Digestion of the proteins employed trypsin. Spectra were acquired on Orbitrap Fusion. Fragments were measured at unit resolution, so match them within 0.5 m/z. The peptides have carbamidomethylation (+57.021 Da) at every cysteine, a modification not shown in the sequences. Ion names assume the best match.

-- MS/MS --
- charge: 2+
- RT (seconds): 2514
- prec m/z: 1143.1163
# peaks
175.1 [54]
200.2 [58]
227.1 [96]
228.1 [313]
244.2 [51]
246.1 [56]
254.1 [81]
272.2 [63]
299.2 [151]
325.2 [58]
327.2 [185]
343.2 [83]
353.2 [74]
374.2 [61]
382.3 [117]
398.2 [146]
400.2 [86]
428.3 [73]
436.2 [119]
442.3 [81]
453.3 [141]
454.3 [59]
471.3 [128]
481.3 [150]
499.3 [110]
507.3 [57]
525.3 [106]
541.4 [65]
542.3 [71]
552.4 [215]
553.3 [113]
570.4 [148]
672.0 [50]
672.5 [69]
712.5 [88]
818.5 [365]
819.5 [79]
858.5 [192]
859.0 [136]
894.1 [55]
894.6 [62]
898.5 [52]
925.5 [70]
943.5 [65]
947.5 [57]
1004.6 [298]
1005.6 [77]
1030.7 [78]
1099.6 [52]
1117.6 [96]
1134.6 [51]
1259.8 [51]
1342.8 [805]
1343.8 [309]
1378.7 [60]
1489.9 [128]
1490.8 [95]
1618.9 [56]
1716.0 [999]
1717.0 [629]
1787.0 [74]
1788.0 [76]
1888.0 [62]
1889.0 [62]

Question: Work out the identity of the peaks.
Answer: 246.1 -> y2+, 818.5 -> y7+, 947.5 -> y8+, 1004.6 -> y9+, 1117.6 -> y10+, 1342.8 -> y12+, 672.0 -> y12++, 1489.9 -> y13+, 1618.9 -> y14+, 1716.0 -> y15+, 858.5 -> y15++, 1787.0 -> y16+, 894.1 -> y16++, 1888.0 -> y17+, 228.1 -> b2+, 327.2 -> b3+, 398.2 -> b4+, 499.3 -> b5+, 570.4 -> b6+, 943.5 -> b9+, 1099.6 -> y10-H2O+, 481.3 -> b5-H2O+, 552.4 -> b6-H2O+, 925.5 -> b9-H2O+, 200.2 -> a2+, 299.2 -> a3+, 471.3 -> a5+, 542.3 -> a6+, 819.5 -> y7+ iso1, 1005.6 -> y9+ iso1, 1343.8 -> y12+ iso1, 1490.8 -> y13+ iso1, 1717.0 -> y15+ iso1, 1788.0 -> y16+ iso1, 1889.0 -> y17+ iso1

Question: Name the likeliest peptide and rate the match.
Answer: VQVATAPEFPQIGEPSQFLVK
Chance of being right: 99%